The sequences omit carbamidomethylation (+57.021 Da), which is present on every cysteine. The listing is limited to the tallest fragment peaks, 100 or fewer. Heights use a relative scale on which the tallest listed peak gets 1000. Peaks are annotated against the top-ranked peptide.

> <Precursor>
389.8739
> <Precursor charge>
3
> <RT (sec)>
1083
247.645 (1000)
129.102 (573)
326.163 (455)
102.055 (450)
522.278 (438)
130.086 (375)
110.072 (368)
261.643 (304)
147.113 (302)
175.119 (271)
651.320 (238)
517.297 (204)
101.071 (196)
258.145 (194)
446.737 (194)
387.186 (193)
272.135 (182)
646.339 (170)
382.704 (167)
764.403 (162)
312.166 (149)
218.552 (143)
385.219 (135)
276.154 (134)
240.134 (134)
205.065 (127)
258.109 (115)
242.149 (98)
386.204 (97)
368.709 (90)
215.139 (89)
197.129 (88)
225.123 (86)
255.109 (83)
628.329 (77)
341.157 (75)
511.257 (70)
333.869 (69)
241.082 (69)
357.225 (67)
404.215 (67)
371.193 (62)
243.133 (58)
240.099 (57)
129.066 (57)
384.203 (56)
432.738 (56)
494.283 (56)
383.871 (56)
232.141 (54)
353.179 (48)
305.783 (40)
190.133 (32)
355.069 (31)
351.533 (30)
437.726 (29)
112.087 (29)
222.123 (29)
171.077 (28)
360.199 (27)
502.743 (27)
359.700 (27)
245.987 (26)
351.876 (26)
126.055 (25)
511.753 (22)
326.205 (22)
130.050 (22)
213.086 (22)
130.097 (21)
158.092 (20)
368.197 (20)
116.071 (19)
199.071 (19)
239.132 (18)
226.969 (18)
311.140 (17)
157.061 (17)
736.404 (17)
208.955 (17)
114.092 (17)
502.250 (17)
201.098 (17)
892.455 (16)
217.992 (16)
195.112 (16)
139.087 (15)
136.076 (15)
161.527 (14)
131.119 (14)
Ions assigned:
* 101.071 = immonium Q
* 102.055 = a(1)
* 129.102 = y(1)-H2O
* 130.086 = y(1)-NH3
* 136.076 = immonium Y
* 147.113 = y(1)
* 258.145 = y(2)-H2O
* 276.154 = y(2)
* 326.163 = b(5)++
* 371.193 = int LQE
* 382.704 = b(6)++
* 383.871 = precursor-H2O+++
* 384.203 = precursor-NH3+++
* 386.204 = y(3)-H2O
* 387.186 = y(3)-NH3
* 404.215 = y(3)
* 437.726 = b(7)-H2O++
* 446.737 = b(7)++
* 502.250 = b(8)-H2O++
* 502.743 = b(8)-NH3++
* 511.257 = b(8)++
* 517.297 = y(4)
* 522.278 = int VYKM
* 651.320 = b(5)
* 736.404 = a(6)
* 764.403 = b(6)
* 892.455 = b(7)
Sequences that fit:
* EVYKMLQEK: very likely, 90%
Chemical formula: C52H86N12O16S | Intensity explained: 48% | Bonds covered: 4 of 8 | Protein match: PDZ and LIM domain protein 1 (PDLIM1, O00151) | Protein positions: 195-203 | Organism: Homo sapiens | Neutral mass: 1166.600 Da

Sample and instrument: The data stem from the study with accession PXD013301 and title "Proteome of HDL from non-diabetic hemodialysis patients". Origin (species): Homo sapiens. Sample conditions: material: HDL from plasma; clinical group: healthy control (potential kidney donor). The protease here was trypsin. Instrument: Q Exactive.